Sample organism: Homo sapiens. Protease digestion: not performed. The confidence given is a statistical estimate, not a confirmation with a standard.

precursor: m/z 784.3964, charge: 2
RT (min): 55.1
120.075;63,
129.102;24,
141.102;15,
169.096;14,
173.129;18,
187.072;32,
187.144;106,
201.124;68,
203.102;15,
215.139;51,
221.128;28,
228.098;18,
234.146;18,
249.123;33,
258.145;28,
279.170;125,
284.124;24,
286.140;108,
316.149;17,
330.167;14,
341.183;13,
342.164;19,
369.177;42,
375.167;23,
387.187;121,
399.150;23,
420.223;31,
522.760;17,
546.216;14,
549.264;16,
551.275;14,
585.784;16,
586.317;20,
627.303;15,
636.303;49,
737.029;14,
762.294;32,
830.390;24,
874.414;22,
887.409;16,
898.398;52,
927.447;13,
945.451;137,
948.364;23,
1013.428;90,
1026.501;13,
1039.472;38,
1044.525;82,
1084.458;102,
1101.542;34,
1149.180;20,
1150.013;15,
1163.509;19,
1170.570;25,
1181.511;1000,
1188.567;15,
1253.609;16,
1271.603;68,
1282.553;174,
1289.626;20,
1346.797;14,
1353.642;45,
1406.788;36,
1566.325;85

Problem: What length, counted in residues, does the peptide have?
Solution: It contains 15 residues.

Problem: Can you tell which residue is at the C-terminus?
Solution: Leucine or isoleucine (L/I).

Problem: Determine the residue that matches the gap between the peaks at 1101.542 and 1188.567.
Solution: Delta = 87.025; match: serine (S) (residue mass 87.032).

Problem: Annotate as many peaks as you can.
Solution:
945.451  b(9)+
279.170  y(2)+
187.144  a(2)+
1044.525  b(10)+
1271.603  b(13)-H2O+
215.139  b(2)+
636.303  b(13)-H2O++
1353.642  y(13)+
1101.542  b(11)+
1170.570  b(12)-H2O+
874.414  b(8)+
1289.626  b(13)+
522.760  b(10)++
585.784  b(12)-H2O++
1188.567  b(12)+
627.303  b(6)-NH3+
551.275  b(11)++
330.167  b(3)+
927.447  b(9)-H2O+
1026.501  b(10)-H2O+

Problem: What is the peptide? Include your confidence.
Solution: TIDEKGTEAVGSTFL, 99%

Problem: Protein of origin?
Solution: Alpha-1-antiproteinase (SERPINA1, P34955, Bos taurus), residues 361 to 375.